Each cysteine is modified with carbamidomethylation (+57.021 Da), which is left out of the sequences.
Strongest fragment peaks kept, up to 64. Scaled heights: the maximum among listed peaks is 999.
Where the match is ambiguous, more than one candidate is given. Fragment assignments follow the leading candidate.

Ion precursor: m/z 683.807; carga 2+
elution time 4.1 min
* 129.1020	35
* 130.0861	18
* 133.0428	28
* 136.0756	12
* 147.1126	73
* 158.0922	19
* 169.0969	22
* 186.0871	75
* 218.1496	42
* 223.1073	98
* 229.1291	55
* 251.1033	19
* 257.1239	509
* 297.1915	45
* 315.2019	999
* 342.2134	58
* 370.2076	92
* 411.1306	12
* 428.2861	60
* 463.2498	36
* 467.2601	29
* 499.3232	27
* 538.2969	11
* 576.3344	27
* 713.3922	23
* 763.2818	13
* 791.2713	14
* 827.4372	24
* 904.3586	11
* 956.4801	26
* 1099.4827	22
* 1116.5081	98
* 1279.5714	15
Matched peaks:
- a2, 223.1073
- y10, 1116.5081
- y1, 147.1126
- y2, 218.1496
- y5, 463.2498
- y1-18, 129.1020
- immonium C(cam), 133.0428
- y6, 576.3344
- y9, 956.4801
- y8, 827.4372
- y7, 713.3922
- y10-17, 1099.4827
- b2, 251.1033
- y1-17, 130.0861
- y11, 1279.5714
- b6, 791.2713
- a6, 763.2818
- immonium Y, 136.0756
- b3, 411.1306
- b7, 904.3586
Proposed sequence: SYCENHLGSTAK
Estimated probability: 99%
Mods: only the fixed ones | Formula: C56H87N17O21S | Cleavages seen: 9 of 11 | Neutral mass: 1365.599 Da

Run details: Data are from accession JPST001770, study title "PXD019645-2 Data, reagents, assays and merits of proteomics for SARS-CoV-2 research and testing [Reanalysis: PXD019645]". Peptides were generated by digestion with trypsin. Measurements were performed with Orbitrap Fusion Lumos as the instrument.